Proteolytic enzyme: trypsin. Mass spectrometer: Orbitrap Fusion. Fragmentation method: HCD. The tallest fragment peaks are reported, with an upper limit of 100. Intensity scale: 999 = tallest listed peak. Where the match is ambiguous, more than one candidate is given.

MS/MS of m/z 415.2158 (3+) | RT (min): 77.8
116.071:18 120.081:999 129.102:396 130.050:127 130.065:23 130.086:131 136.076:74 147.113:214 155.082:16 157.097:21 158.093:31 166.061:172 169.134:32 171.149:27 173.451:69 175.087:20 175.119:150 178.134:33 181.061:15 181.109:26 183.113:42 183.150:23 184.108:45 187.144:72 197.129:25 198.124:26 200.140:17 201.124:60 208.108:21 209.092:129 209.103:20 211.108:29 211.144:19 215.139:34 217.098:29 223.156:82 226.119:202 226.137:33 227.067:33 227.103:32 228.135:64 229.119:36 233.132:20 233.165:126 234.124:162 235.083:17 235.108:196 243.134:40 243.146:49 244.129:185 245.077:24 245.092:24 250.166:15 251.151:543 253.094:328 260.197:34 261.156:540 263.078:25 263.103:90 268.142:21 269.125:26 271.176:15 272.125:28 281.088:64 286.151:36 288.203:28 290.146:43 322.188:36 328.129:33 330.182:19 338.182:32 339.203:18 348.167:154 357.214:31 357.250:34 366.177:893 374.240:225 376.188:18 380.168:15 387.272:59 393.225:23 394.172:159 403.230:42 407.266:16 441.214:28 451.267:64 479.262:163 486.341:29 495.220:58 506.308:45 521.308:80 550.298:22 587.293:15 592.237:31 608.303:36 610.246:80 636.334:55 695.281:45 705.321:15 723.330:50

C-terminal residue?
The residue is lysine (K).

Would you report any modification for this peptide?
No.

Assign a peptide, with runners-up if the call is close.
* IHDLEDFINK: 99%

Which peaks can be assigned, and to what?
147.113 (y1), 261.156 (y2), 374.240 (y3), 521.308 (y4), 636.334 (y5), 251.151 (b2), 366.177 (b3), 479.262 (b4), 608.303 (b5), 723.330 (b6), 129.102 (y1-H2O), 130.086 (y1-NH3), 243.146 (y2-H2O), 244.129 (y2-NH3), 357.214 (y3-NH3), 348.167 (b3-H2O), 705.321 (b6-H2O), 223.156 (a2), 338.182 (a3), 451.267 (a4), 200.140 (internal IN-CO), 201.124 (internal DL-CO), 215.139 (internal LE-CO), 227.067 (internal ED-H2O), 228.135 (internal IN), 229.119 (internal DL), 235.108 (internal DF-CO), 243.134 (internal LE), 245.077 (internal ED), 253.094 (internal HD), 263.103 (internal DF), 376.188 (internal DFI), 495.220 (internal HDLE), 120.081 (imm F)

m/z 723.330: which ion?
Assignment for m/z 723.330: b6, i.e. the first 6 residues (IHDLED), charge 1+.

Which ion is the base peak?
m/z 120.081 is imm F: the immonium ion of phenylalanine.